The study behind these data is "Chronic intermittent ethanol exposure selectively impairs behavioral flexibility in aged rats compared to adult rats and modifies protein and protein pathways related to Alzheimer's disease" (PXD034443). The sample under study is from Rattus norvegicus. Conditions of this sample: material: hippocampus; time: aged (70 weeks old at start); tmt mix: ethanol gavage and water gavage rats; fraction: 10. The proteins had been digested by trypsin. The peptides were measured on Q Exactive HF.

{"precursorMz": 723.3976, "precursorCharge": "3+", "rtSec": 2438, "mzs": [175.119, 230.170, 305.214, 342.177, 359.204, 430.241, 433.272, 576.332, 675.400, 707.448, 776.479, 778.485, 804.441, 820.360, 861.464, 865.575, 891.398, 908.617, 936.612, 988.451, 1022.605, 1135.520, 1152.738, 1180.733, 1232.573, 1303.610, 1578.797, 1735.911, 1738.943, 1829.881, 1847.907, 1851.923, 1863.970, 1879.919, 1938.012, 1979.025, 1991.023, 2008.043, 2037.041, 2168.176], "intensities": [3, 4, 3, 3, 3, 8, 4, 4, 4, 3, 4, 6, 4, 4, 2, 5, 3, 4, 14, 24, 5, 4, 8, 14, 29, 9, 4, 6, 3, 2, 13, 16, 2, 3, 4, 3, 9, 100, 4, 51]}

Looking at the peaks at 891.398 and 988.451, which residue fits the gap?
The interval measures 97.053 and matches proline (P), residue mass 97.053.

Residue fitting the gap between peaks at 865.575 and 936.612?
Gap 71.037: alanine (A), residue mass 71.037.

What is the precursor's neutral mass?
2167.171 Da, obtained as 3 × (m/z − 1.00728).

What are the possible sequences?
[TMTpro]-QK[TMTpro]APFPATC[Carbamidomethyl]EAPSR
Confidence: confident
Not ruled out: none

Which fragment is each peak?
2168.176: precursor, 1232.573: y11, 988.451: y9, 1180.733: b5, 936.612: b3, 1303.610: y12, 1152.738: a5, 430.241: y4, 1735.911: y13, 865.575: b2, 908.617: a3, 820.360: y7, 1135.520: y10, 433.272: b1, 1738.943: b10, 342.177: y3-NH3, 305.214: tag ion, 175.119: y1, 891.398: y8, 359.204: y3, 861.464: b10-NH3++

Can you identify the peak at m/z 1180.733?
The peak at m/z 1180.733 comes from b5, that is, the first 5 residues (QKAPF), charge 1+.

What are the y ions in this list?
y1, y3, y4, y7, y8, y9, y10, y11, y12 and y13.

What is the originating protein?
Protein bassoon (Bsn, O88778), residues 2467 to 2480.

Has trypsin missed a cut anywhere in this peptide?
No cut occurred after K2, so the count is 1.